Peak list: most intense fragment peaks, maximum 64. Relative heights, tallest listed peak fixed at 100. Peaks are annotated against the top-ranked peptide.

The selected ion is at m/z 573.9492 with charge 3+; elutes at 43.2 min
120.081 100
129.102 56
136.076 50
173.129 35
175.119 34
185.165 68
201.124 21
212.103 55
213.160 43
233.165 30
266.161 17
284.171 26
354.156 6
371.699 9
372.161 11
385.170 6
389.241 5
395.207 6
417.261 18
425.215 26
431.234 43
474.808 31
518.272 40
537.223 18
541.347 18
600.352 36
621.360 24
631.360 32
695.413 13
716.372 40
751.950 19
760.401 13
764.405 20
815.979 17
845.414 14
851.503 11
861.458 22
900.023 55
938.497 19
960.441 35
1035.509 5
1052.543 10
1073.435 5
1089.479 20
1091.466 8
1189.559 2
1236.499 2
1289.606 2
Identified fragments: 284.17 is y(2) +HK; 431.23 is y(3) +F; 518.27 is y(4) +S; 631.36 is y(5) +L; 760.40 is y(6) +E; 417.26 is b(3) +FLR; 716.37 is b(6) +PSD; 845.41 is b(7) +E; 960.44 is b(8) +D; 1089.48 is b(9) +E; 1289.61 is b(11) +LS; 129.10 is y(1)-H2O; 266.16 is y(2)-H2O; 371.70 is y(6)-H2O(2+); 233.17 is a(2); 120.08 is immonium F
ID: FLRPSDEDELSFHK - 0.99
Modified residues: none; Elemental formula: C77H114N20O25; Theoretical neutral mass: 1718.8264 Da; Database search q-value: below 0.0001; Species: Mus musculus; Order not fixed by the main ion series: F1-R3, P4-D6, H13-K14

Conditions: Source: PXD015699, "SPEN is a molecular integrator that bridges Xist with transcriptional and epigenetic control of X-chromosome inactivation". Sample organism: Mus musculus. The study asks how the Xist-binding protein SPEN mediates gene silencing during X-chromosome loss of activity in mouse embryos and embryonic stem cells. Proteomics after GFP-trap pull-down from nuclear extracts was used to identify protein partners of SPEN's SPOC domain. The sample: material: nuclear extract; extract: GFP-trap immunoprecipitate. The proteins were cleaved with trypsin. Instrument used: Q Exactive HF-X. Fragmentation used: HCD.